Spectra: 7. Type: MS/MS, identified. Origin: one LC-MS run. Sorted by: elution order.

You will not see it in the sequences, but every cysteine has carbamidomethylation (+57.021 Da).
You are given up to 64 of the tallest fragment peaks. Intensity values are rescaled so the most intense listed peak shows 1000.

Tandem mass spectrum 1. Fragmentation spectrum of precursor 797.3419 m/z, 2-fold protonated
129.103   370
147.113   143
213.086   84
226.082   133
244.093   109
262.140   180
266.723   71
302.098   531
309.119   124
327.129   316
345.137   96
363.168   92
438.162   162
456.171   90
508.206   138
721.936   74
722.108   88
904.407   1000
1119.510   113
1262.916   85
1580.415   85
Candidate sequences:
1. ENTESQPEGIDMDK isolated at M+1, probability 99%
Mods: none
Matched intensity: 66%
Peak identities:
y1-H2O 129.103
y1 147.113
b2-H2O 226.082
b2 244.093
y2 262.140
b3-H2O 327.129
b3 345.137
b4-H2O 456.171
y4 508.206
y8 904.407
y10 1119.510

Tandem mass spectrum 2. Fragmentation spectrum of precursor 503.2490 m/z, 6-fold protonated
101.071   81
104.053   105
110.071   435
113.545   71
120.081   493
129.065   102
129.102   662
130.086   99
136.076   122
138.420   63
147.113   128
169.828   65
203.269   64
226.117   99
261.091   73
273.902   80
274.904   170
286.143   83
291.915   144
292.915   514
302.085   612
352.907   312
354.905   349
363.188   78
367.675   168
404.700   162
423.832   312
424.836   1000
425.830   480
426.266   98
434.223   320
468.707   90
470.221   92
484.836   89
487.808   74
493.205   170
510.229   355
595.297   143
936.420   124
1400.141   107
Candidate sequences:
1. KEDHVGAAMLLGHDIVDKFSDYHASEK isolated at M+2, probability 90%
Mods: none
Matched intensity: 41%
Peak identities:
imm M 104.053
imm H 110.071
imm F 120.081
y1-H2O 129.102
y1-NH3 130.086
imm Y 136.076
y1 147.113
y5++ 286.143
y3 363.188
y6++ 367.675
b8++ 404.700
y4 434.223
y8++ 468.707
b9++ 470.221
b4-NH3 493.205
b4 510.229

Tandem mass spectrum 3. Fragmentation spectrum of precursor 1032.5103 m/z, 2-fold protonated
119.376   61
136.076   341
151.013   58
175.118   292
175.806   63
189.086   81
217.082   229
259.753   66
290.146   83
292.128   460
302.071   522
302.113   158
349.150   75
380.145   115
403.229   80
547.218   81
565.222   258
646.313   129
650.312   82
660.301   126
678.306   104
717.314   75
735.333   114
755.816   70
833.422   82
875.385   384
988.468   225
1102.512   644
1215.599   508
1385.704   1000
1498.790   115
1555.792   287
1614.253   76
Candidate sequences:
1. SEYQGIGLINLNDNEIDR isolated at M+1, probability 99%
Mods: none
Matched intensity: 85%
Peak identities:
imm Y 136.076
y1 175.118
a2 189.086
b2 217.082
y2 290.146
int YQ 292.128
int YQG 349.150
b3 380.145
y3 403.229
b5-H2O 547.218
b5 565.222
y5 646.313
a6 650.312
b6-H2O 660.301
b6 678.306
b7-H2O 717.314
b7 735.333
y15-H2O++ 833.422
y7 875.385
y8 988.468
y9 1102.512
y10 1215.599
y12 1385.704
y13 1498.790
y14 1555.792

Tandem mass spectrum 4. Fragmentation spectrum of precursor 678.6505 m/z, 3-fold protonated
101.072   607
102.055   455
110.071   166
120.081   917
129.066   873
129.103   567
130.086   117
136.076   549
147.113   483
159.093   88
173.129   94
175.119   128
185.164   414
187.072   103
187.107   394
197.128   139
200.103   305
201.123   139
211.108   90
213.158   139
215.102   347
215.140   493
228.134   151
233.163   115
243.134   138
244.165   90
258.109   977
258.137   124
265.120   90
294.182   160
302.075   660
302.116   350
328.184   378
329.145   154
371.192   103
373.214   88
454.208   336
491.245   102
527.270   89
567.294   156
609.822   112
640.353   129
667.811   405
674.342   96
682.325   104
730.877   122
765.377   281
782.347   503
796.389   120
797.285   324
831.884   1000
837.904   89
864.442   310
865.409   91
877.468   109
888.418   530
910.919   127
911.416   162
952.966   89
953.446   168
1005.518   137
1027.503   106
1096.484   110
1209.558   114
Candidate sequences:
1. GAEIVNDFRDYADICFK isolated at M+1, probability 99%
Mods: only the fixed ones
Matched intensity: 60%
Peak identities:
a2 101.072
imm E 102.055
imm F 120.081
b2 129.066
y1-H2O 129.103
y1-NH3 130.086
imm Y 136.076
y1 147.113
int IV-CO 185.164
int AD 187.072
int IV 213.158
int EI-CO 215.140
int EI 243.134
b3 258.109
y2 294.182
int VND 329.145
b4 371.192
y3 454.208
y4 567.294
y10++ 667.811
y5 682.325
y12++ 782.347
y13++ 831.884
y14++ 888.418

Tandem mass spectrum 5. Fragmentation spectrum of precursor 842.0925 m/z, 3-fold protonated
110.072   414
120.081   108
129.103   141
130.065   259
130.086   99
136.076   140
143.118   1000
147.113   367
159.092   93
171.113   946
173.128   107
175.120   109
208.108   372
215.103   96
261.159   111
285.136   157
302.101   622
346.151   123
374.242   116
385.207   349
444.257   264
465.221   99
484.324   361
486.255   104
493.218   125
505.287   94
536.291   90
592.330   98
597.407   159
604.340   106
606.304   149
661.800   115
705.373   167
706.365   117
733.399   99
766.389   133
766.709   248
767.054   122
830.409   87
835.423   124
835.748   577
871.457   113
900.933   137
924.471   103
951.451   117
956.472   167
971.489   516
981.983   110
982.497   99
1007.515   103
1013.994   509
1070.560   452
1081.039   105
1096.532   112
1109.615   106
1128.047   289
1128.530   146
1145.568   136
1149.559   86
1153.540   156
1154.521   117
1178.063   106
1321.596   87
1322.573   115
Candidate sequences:
1. QPHFIVWDNSDLVTHEVMGGLK isolated at M+2, probability 90%
Mods: none
Matched intensity: 39%
Protein's organism: Arabidopsis thaliana
Peak identities:
imm H 110.072
imm F 120.081
y1-H2O 129.103
y1-NH3 130.086
y1 147.113
imm W 159.092
b2-H2O 208.108
b3-NH3 346.151
y4 374.242
y9++ 486.255
b4-NH3 493.218
y5 505.287
y11++ 592.330
y6 604.340
b5-NH3 606.304
b11-NH3++ 661.800
b6-NH3 705.373
y7 733.399
y20+++ 766.389
precursor-H2O+++ 835.423
precursor-NH3+++ 835.748
y16++ 900.933
b16-NH3++ 951.451
y9 971.489
y10 1070.560
b11-H2O 1321.596
b11-NH3 1322.573

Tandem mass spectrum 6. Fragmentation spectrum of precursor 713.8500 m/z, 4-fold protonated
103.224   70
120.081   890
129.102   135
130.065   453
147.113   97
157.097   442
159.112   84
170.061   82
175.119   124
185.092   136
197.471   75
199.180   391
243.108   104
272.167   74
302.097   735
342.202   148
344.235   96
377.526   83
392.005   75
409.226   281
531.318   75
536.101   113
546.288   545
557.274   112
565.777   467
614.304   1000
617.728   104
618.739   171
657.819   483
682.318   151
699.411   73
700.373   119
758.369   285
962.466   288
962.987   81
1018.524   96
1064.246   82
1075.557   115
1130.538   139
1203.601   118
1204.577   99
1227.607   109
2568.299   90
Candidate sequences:
1. LLDPFLM(+15.99)LDEFSVSPPAGFPDHPHR isolated at M+2, probability 90%
Mods: oxidation on M7
Matched intensity: 64%
Peak identities:
imm F 120.081
int SP-CO 157.097
y1 175.119
int SP 185.092
a2 199.180
b3 342.202
y10+++ 377.526
y3 409.226
y4 546.288
y10-NH3++ 557.274
y10++ 565.777
y11++ 614.304
y12++ 657.819
b6 699.411
y6 758.369
y8 962.466
y10 1130.538
b10 1203.601
y11 1227.607

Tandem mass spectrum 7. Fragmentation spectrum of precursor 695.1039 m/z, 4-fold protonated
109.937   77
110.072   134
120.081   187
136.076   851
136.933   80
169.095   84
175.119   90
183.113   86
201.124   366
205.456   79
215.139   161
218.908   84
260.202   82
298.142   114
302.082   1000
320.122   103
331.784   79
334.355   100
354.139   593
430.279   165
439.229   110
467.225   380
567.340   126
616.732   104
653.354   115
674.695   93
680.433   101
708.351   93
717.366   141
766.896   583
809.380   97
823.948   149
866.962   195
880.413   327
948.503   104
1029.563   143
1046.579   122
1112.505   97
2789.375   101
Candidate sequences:
1. TDHIPSTGAYSLVECVHDLLHLAAR isolated at M+2, probability 90%
Mods: only the fixed ones
Matched intensity: 60%
Peak identities:
imm H 110.072
imm Y 136.076
y1 175.119
int SL-H2O 183.113
int SL 201.124
b3 354.139
y4 430.279
a4 439.229
b4 467.225
y5 567.340
y6 680.433
y12-H2O++ 708.351
y12++ 717.366
y13++ 766.896
b8 809.380
y15++ 866.962
b9 880.413
y16++ 948.503
b11-H2O 1112.505

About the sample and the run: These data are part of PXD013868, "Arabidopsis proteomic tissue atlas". Species of origin: Arabidopsis thaliana. Atlas of the proteome and phosphoproteome of 30 tissues of Arabidopsis thaliana Col-0, with protein complex profiling by size-exclusion chromatography in leaf, flower and root, and a seed protein chase experiment with cycloheximide or MG132 over 8 to 24 h. Each sample was deeply fractionated offline, so runs are fractions of samples. Conditions of this sample: strain: Columbia-0; genotype: wild type. Proteins were proteolysed with trypsin. The instrument was Q Exactive HF, and the fragmentation method was HCD.